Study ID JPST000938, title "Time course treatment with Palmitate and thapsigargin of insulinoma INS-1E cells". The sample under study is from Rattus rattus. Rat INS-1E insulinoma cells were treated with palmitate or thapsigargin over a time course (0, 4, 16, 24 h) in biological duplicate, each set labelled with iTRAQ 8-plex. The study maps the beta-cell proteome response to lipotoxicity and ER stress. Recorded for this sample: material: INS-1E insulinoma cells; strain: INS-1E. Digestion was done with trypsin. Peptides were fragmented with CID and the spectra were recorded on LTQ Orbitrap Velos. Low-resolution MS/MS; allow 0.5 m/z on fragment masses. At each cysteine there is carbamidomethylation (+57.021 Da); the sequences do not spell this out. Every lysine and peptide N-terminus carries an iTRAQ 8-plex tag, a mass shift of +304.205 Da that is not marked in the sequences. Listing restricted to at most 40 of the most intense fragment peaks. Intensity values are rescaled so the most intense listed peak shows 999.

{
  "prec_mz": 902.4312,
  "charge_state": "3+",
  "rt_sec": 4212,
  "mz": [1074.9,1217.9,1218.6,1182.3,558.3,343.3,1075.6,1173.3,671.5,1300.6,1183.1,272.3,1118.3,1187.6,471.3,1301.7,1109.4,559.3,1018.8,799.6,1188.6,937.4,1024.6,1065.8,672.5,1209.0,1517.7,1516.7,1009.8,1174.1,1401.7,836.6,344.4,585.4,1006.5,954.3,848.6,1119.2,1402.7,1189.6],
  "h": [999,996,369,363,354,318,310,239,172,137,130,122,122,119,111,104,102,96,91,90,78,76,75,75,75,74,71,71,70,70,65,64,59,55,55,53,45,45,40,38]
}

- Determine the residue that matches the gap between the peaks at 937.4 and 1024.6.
  With a residue mass of 87.0, serine (S) matches the gap of 87.2.

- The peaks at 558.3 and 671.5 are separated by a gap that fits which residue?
  Observed 113.2, residue mass 113.1, matched to leucine or isoleucine (L/I).

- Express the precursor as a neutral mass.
  2704.272 Da, which is the difference m/z − 1.00728 multiplied by 3.

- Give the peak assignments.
  272.3 y2 +PR | 343.3 y3 +A | 471.3 y4 +Q | 558.3 y5 +S | 671.5 y6 +L | 799.6 y7 +Q | 836.6 b5 | 937.4 b6 +T | 1024.6 b7 +S | 1187.6 b8 +Y | 1300.6 b9 +L | 1401.7 b10 +T | 1516.7 b11 +D | 954.3 b14 2+ +CET | 1074.9 b16 2+ +QL | 1118.3 b17 2+ +S | 1182.3 b18 2+ +Q | 1217.9 b19 2+ +A | 1006.5 b7-H2O | 1173.3 b18-H2O 2+ | 1109.4 b17-H2O 2+ or b17-NH3 2+ | 672.5 y6 isotope | 1188.6 b8 isotope | 1301.7 b9 isotope | 1402.7 b10 isotope | 1517.7 b11 isotope

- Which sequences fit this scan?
    GTNCVTSYLTDCETQLSQAPR (very high)

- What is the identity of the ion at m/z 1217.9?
  Ion: b19 2+. m/z: 1217.9. Corresponds to the first 19 residues (GTNCVTSYLTDCETQLSQA), charge 2+.